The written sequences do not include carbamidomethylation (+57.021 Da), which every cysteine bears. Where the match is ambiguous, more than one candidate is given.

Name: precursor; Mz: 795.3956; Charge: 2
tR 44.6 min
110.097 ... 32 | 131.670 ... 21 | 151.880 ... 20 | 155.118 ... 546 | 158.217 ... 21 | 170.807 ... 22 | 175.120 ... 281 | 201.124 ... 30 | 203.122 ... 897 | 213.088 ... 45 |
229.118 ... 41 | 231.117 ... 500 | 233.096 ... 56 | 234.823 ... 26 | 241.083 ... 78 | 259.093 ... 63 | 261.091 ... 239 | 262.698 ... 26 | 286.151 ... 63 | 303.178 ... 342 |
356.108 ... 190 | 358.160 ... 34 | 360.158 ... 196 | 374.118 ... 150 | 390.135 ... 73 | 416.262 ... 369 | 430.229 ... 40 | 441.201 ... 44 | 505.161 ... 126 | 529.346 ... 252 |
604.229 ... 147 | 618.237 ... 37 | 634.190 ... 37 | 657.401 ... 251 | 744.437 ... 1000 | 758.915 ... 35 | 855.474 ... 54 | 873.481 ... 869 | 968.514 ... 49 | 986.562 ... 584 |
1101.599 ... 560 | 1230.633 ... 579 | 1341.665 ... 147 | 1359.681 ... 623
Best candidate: VMEEDLQ(+0.98)SQLLQR
Est. probability: 99%
Chemical formula: C66H112N18O25S
Bonds covered: 11 of 12
Protein match: 8-oxo-dGDP phosphatase NUDT18 (NUDT18, Q6ZVK8)
Protein positions: 300-312
Protein's organism: Homo sapiens
Measured neutral mass: 1588.777 Da
Residues the ladder does not order: V1-M2
What each peak is:
175.120,y1
201.124,int. DL-CO
203.122,a2
229.118,int. DL
231.117,b2
233.096,int. ME-CO
241.083,int. EE-H2O
259.093,int. EE
261.091,int. ME
286.151,y2-NH3
303.178,y2
356.108,int. EED-H2O
358.160,int. EDL
360.158,b3
374.118,int. EED
390.135,int. MEE
416.262,y3
505.161,int. MEED
529.346,y4
604.229,b5
657.401,y5
744.437,y6
855.474,y7-H2O
873.481,y7
986.562,y8
1101.599,y9
1230.633,y10
1341.665,y11-H2O
1359.681,y11

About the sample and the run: Source species: Homo sapiens. Protein cleavage by trypsin. The data were collected using HCD fragmentation.